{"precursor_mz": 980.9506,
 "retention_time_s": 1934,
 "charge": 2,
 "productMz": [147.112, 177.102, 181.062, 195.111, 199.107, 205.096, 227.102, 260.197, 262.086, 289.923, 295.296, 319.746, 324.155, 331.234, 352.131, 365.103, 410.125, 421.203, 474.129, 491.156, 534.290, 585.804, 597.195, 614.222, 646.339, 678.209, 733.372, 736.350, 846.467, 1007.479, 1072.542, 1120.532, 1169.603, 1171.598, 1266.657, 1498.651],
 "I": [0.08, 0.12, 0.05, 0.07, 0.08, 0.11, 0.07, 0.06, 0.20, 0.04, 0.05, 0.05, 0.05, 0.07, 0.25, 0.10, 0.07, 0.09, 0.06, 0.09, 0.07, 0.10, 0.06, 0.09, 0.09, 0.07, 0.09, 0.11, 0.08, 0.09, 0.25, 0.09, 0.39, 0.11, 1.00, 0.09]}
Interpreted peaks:
147.112,y1
177.102,a2
195.111,int(PP)
199.107,int(PE-CO)
205.096,b2
227.102,int(PE)
260.197,y2
262.086,int(M(+15.99)N)
324.155,int(PPE)
331.234,y3
352.131,b3
491.156,int(M(+15.99)NND)
534.290,int(PPPEL)
646.339,y6
733.372,y7
1072.542,y10
1169.603,y11
1266.657,y12
Sequence: GFM(+15.99)NNDPPPELSDEAALK 99%
Modified residues: oxidation on M3
Precursor error: -0.9 ppm
Intensity explained: 69%
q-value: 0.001
Neutral mass: 1959.887 Da
Order not fixed by the main ion series: G1-F2, N4-D6, P9-L11, D13-A15

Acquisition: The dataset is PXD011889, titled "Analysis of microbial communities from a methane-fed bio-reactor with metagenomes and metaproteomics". Digestion was done with trypsin. Fragmentation: HCD; instrument: Q Exactive Plus.